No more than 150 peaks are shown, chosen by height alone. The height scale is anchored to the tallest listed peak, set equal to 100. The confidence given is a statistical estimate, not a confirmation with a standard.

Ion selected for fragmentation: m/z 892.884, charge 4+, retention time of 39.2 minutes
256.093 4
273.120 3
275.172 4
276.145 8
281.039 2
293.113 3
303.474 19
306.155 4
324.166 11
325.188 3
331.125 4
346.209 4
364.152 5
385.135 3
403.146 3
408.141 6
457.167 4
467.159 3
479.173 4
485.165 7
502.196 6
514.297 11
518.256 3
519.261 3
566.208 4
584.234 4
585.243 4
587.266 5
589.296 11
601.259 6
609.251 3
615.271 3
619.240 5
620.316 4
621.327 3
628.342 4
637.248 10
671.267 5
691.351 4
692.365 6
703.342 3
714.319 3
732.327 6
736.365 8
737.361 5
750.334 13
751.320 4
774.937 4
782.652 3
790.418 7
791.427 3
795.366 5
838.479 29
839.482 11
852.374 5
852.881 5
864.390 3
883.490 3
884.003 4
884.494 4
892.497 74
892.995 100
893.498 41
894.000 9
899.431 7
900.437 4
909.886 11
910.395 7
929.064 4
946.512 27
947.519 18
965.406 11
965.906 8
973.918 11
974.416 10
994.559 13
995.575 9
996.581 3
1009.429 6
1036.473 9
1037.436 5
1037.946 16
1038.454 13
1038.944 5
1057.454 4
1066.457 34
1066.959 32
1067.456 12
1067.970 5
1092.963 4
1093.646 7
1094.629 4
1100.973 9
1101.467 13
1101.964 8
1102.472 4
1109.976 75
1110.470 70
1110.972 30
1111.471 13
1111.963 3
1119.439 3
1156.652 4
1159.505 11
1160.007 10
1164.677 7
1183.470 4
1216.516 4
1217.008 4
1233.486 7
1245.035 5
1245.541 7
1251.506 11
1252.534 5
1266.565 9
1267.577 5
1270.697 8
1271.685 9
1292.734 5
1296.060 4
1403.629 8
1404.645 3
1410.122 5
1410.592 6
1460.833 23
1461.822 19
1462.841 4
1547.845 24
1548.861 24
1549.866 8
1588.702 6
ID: AYEDSALGGDTGNVSGGAQDDNAHTEHYFANEQK
Confidence: 99%
Modified residues: none
Calculated mass: 3567.5047 Da
Share of listed intensity explained: 47%
Taxon: Drosophila melanogaster
Order not shown by the fragments: A1-E3, D10-T11, N22-A23, T25-E26, N31-E32, Q33-K34
Fragment assignments:
int(TGN)	273.120
y(2)	275.172
int(YE)	293.113
int(GGDT)	331.125
b(3)	364.152
int(EDSA)	403.146
int(YED)	408.141
b(4)	479.173
y(4)	518.256
b(5)	566.208
y(5)	589.296
a(6)	609.251
b(6)-H2O	619.240
b(6)	637.248
b(7)-H2O	732.327
y(6)	736.365
y(6) 13C	737.361
b(7)	750.334
y(14)^2	852.374
y(14)^2 13C	852.881
b(9)	864.390
y(7)	899.431
y(7) 13C	900.437
y(15)^2	909.886
y(15)^2 13C	910.395
y(16)-NH3^2	965.406
y(16)-NH3^2 13C	965.906
y(16)^2	973.918
y(16)^2 13C	974.416
y(17)^2	1009.429
y(8)	1036.473
y(18)^2	1037.946
y(18)^2 13C	1038.454
y(19)-H2O^2	1057.454
y(19)^2	1066.457
y(19)^2 13C	1066.959
y(19)^2 13C2	1067.456
y(20)-H2O^2	1100.973
y(20)-NH3^2	1101.467
y(20)-NH3^2 13C	1101.964
y(20)-NH3^2 13C2	1102.472
y(20)^2	1109.976
y(20)^2 13C	1110.470
y(20)^2 13C2	1110.972
y(20)^2 13C3	1111.471
b(12)-H2O	1119.439
y(21)^2	1159.505
y(21)^2 13C	1160.007
y(22)^2	1216.516
y(22)^2 13C	1217.008
b(13)-H2O	1233.486
y(23)^2	1245.035
y(23)^2 13C	1245.541
b(13)	1251.506
y(10)	1266.565
y(10) 13C	1267.577
y(11)	1403.629
y(27)^2	1410.122
y(13)	1588.702
Probably mixed in: HVSPAGAAVGVPLNPAQAK, charge 2, m/z 892.50; its peaks: b(3) 324.166, y(3) 346.209, y(5) 514.297, b(7) 620.316, y(6) 628.342, b(8) 691.351, b(9) 790.418, y(8) 838.479, b(11) 946.512, b(13) 1156.652, y(12) 1164.677, b(14) 1270.697, y(14) 1292.734, y(17) 1547.845

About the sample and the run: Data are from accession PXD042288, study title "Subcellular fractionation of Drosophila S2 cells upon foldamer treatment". The sample originates from Drosophila melanogaster. Conditions of this sample: material: cultured cells; medium: Schneider's Drosophila medium; time: 48 h. The sample was digested using trypsin. Fragment spectra were generated by HCD and measured on Q Exactive HF.